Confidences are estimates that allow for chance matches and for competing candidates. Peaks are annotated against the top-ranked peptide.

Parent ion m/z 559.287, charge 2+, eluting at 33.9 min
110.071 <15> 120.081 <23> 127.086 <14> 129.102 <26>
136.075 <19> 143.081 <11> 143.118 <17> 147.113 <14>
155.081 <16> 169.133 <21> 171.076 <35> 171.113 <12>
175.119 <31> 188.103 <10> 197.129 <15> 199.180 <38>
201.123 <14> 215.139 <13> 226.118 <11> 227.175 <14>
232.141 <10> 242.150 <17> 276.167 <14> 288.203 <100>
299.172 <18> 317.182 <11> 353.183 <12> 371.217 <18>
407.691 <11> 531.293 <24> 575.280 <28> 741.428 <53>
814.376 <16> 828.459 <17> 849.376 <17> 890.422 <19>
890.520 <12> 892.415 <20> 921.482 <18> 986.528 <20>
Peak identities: y1 +R (175.119), y4 +QID (531.293), y6 +PL (741.428), y6++ (371.217), y7 +S (828.459), y9 +GT (986.528)
Assignment: MGTSPLQIDR, firm, 98%
PTMs: none; Chemical formula: C46H80N14O16S; Intensity explained: 20%; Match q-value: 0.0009; Source protein: Carbamoyl-phosphate synthase [ammonia], mitochondrial (CPS1, P31327); Position in protein: 1076-1085; Organism: Homo sapiens; Precursor neutral mass: 1116.559 Da; Order not shown by the fragments: G2-T3, P5-L6, Q7-D9

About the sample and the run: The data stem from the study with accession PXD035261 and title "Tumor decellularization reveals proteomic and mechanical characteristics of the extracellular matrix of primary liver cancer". Derived from Homo sapiens. Enzyme used for proteolysis: trypsin. Fragmentation was carried out by HCD, with Orbitrap Fusion Lumos as the instrument.